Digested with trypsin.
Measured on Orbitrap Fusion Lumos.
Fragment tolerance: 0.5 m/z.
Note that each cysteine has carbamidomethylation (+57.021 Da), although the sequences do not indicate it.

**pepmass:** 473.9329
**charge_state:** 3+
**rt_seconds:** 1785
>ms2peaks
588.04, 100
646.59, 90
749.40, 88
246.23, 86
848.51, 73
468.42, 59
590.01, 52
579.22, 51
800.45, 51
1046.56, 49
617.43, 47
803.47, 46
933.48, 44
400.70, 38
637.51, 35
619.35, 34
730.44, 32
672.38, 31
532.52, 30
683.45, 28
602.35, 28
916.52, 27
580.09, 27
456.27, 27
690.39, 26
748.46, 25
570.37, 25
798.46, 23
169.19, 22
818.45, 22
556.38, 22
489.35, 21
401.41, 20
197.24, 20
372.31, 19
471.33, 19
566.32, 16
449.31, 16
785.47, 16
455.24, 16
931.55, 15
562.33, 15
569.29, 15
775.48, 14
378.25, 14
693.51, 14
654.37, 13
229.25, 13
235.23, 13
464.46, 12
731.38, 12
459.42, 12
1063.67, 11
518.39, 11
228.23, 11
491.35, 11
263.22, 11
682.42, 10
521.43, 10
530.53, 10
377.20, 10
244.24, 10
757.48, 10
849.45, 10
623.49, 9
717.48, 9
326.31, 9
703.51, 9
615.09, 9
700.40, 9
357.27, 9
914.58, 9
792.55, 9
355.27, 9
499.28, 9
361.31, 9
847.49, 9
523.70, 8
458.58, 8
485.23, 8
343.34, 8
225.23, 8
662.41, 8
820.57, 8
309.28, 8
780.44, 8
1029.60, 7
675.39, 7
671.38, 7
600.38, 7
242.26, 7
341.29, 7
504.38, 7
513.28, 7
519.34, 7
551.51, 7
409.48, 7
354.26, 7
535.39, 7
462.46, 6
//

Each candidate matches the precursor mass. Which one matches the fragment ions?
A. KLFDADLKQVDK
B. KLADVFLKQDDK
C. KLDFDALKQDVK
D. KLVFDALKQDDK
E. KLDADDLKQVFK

Which one? C, KLDFDALKQDVK.

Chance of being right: 99%
Identified fragments: 246.23 = y2 | 361.31 = y3 | 489.35 = y4 | 617.43 = y5 | 309.28 = y5^2 | 730.44 = y6 | 401.41 = y7^2 | 916.52 = y8 | 1063.67 = y9 | 532.52 = y9^2 | 590.01 = y10^2 | 646.59 = y11^2 | 242.26 = b2 | 357.27 = b3 | 504.38 = b4 | 619.35 = b5 | 690.39 = b6 | 803.47 = b7 | 931.55 = b8 | 530.53 = b9^2 | 588.04 = b10^2 | 637.51 = b11^2 | 228.23 = y2-H2O | 343.34 = y3-H2O | 471.33 = y4-H2O | 600.38 = y5-NH3 | 225.23 = b2-NH3 | 602.35 = b5-NH3 | 672.38 = b6-H2O | 785.47 = b7-H2O | 521.43 = b9-H2O^2 | 731.38 = y6 isotope